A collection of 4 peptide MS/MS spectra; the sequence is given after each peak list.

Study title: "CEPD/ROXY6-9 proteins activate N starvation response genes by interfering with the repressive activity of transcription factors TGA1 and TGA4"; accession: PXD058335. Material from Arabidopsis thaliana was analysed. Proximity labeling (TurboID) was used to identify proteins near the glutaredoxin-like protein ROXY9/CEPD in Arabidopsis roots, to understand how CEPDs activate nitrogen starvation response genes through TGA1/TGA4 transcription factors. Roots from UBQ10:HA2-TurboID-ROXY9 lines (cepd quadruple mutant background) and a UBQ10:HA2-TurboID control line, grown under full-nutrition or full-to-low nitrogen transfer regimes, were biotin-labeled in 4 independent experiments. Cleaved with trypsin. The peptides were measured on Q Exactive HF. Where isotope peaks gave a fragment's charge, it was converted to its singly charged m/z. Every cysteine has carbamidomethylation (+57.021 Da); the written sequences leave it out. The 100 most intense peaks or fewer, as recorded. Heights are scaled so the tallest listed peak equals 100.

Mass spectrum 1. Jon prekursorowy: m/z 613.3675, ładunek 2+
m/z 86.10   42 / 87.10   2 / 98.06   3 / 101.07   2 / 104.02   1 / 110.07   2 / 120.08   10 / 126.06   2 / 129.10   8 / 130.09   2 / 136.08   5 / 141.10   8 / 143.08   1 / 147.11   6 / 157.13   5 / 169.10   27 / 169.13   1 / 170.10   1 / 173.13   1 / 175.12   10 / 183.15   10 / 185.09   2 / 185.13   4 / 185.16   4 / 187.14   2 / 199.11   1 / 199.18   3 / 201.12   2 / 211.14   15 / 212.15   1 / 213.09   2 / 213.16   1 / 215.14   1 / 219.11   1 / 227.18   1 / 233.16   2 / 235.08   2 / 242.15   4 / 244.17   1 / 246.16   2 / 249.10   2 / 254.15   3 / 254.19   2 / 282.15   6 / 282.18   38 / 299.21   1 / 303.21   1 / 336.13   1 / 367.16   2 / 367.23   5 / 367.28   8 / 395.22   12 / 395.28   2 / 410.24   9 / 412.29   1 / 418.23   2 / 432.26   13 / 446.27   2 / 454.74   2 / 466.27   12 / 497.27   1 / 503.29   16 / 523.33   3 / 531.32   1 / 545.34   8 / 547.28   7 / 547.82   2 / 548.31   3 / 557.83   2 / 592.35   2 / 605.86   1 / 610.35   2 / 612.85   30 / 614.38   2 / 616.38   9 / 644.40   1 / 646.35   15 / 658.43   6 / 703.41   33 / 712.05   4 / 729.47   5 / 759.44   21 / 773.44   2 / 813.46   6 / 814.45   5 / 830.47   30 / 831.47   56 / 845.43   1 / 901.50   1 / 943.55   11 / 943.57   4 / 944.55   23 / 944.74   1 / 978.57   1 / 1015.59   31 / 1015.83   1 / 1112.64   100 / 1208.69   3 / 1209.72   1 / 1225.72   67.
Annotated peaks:
175.12  y1
246.16  y2
446.27  y4
503.29  y5
616.38  y6
703.41  y7
831.47  y8
944.55  y9
1015.59  y10
1112.64  y11
211.14  b2
282.18  b3
523.33  b5
610.35  b6
813.46  y8-H2O
547.82  y11-H2O^2+
548.31  y11-NH3^2+
183.15  a2
254.19  a3
1225.72  p
141.10  int(PA-CO)
157.13  int(AI-CO)
169.10  int(PA)
173.13  int(SI-CO)
185.13  int(AI)
201.12  int(SI)
242.15  int(IQ)
410.24  int(PAIQ)
497.27  int(PAIQS)
86.10  L/I immonium
101.07  Q immonium
87.10  L/I immonium isotope
170.10  int(PA) isotope
212.15  b2 isotope
Shortlist: {"IPAIQSIGSLAR": "very strong, 99%"}

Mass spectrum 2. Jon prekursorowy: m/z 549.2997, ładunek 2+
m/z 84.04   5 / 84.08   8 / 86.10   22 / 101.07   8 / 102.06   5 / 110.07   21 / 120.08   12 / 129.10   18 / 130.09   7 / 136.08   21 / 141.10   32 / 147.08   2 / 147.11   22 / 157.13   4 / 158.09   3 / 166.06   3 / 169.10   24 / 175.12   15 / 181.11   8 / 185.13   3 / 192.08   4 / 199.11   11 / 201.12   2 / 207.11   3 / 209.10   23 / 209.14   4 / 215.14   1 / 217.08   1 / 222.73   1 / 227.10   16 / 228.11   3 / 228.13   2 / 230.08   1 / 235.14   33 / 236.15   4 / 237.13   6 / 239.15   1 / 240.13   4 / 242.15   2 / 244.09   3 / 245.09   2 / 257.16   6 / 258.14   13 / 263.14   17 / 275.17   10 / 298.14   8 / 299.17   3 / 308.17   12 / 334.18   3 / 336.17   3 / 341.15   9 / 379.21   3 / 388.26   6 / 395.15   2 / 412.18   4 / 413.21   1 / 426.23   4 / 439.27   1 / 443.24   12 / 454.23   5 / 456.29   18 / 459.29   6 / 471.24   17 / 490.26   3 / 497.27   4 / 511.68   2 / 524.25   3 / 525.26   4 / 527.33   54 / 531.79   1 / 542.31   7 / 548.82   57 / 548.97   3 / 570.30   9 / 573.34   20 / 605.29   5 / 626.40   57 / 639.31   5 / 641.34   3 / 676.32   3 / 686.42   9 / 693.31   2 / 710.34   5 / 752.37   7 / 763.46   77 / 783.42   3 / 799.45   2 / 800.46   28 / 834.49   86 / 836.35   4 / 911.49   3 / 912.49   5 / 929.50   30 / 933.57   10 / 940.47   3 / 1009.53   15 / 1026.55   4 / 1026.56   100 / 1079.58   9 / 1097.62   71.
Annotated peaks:
147.11  y1
275.17  y2
388.26  y3
459.29  y4
573.34  y5
686.42  y6
800.46  y7
929.50  y8
1026.56  y9
169.10  b2
298.14  b3
412.18  b4
525.26  b5
639.31  b6
710.34  b7
129.10  y1-H2O
130.09  y1-NH3
257.16  y2-H2O
258.14  y2-NH3
911.49  y8-H2O
912.49  y8-NH3
1009.53  y9-NH3
395.15  b4-NH3
141.10  a2
497.27  a5
299.17  int(INA)
341.15  int(PEN)
413.21  int(NINA)
454.23  int(PENI)
84.04  E-H2O immonium
84.08  K-NH3 immonium
86.10  L/I immonium
101.07  Q immonium
102.06  E immonium
Shortlist: {"APENINALQK": "very strong, 99%"}

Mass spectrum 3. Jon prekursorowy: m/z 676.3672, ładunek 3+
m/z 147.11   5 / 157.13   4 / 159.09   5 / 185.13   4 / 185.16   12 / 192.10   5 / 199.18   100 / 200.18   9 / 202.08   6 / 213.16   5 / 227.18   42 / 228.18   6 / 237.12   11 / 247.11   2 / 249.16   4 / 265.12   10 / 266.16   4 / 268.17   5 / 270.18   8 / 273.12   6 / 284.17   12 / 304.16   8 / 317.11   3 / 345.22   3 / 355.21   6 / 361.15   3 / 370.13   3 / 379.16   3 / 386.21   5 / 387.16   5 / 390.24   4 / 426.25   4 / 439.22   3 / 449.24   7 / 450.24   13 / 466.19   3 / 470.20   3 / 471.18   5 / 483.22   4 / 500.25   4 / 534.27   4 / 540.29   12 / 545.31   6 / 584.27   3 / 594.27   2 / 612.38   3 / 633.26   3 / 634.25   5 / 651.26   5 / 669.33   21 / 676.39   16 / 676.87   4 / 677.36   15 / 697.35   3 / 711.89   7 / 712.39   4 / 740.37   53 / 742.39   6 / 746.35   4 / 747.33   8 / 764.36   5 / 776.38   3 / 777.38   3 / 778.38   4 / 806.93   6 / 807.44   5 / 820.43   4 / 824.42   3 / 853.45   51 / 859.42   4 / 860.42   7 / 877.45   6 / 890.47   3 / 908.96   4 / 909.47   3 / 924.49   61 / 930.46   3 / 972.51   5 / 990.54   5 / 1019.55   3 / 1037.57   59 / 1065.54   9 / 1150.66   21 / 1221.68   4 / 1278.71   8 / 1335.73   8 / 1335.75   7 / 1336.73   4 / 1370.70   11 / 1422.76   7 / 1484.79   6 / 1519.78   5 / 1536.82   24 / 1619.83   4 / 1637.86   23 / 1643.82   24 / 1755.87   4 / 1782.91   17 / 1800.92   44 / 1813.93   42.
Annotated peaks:
147.11  y1
284.17  y2
355.21  y3
426.25  y4
540.29  y5
669.33  y6
740.37  y7
853.45  y8
924.49  y9
1037.57  y10
1150.66  y11
1221.68  y12
1278.71  y13
1335.73  y14
1422.76  y15
711.89  y15^2+
1536.82  y16
1637.86  y17
1800.92  y18
227.18  b2
390.24  b3
877.45  b9
266.16  y2-H2O
1019.55  y10-H2O
1519.78  y16-NH3
1782.91  y18-H2O
859.42  b9-H2O
860.42  b9-NH3
972.51  b10-H2O
199.18  a2
157.13  int(AI-CO)
185.13  int(AI)
202.08  int(NS)
237.12  int(YT-CO)
247.11  int(YT-H2O)
265.12  int(YT)
273.12  int(SGGA)
361.15  int(YTN-H2O)
379.16  int(YTN)
466.19  int(YTNS)
200.18  a2 isotope
228.18  b2 isotope
1336.73  y14 isotope
Shortlist: {"LIYTNSGGAILALAENAAHK": "very strong, 99%"}

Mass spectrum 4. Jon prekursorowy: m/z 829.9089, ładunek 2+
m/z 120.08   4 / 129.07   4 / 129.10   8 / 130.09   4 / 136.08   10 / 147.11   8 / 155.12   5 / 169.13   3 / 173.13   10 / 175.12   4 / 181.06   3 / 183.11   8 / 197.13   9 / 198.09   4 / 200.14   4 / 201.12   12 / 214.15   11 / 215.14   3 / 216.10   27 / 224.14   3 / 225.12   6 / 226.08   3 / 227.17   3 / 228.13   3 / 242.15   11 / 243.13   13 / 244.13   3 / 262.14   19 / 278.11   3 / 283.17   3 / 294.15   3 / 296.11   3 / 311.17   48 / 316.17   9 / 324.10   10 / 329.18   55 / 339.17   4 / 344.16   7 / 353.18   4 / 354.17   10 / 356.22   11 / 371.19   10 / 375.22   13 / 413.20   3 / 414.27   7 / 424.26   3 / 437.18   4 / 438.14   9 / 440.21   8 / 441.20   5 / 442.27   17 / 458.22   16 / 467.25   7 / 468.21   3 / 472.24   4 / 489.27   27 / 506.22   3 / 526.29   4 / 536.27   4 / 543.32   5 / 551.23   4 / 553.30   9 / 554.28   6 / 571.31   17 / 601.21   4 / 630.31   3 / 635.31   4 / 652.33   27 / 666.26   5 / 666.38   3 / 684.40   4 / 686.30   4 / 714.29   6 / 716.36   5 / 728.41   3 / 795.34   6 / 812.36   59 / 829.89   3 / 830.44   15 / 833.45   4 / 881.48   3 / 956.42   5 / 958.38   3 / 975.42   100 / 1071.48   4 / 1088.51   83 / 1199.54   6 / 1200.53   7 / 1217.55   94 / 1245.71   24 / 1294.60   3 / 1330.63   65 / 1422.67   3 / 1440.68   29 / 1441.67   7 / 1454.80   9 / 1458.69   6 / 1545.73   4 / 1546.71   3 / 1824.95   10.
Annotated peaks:
147.11  y1
262.14  y2
375.22  y3
489.27  y4
652.33  y5
812.36  y6
975.42  y7
1088.51  y8
1217.55  y9
1330.63  y10
1458.69  y11
1545.73  y12
201.12  b2
329.18  b3
442.27  b4
571.31  b5
684.40  b6
129.10  y1-H2O
130.09  y1-NH3
244.13  y2-H2O
472.24  y4-NH3
635.31  y5-NH3
795.34  y6-NH3
1071.48  y8-NH3
1199.54  y9-H2O
1200.53  y9-NH3
1440.68  y11-H2O
183.11  b2-H2O
311.17  b3-H2O
424.26  b4-H2O
553.30  b5-H2O
554.28  b5-NH3
666.38  b6-H2O
173.13  a2
414.27  a4
198.09  int(SQ-H2O)
200.14  int(NL-CO)
214.15  int(QL-CO)
215.14  int(LE-CO)
216.10  int(SQ)
225.12  int(LE-H2O)
228.13  int(NL)
242.15  int(QL)
243.13  int(LE)
278.11  int(YN)
296.11  int(YC-CO)
324.10  int(YC)
353.18  int(QLE-H2O)
356.22  int(LEL)
371.19  int(QLE)
438.14  int(CYN)
458.22  int(SQLE)
506.22  int(YNLD)
551.23  int(CYNL)
601.21  int(YCYN)
136.08  Y immonium
1441.67  y11-H2O isotope
Shortlist: {"LSQLELYCYNLDK": "very strong, 99%"}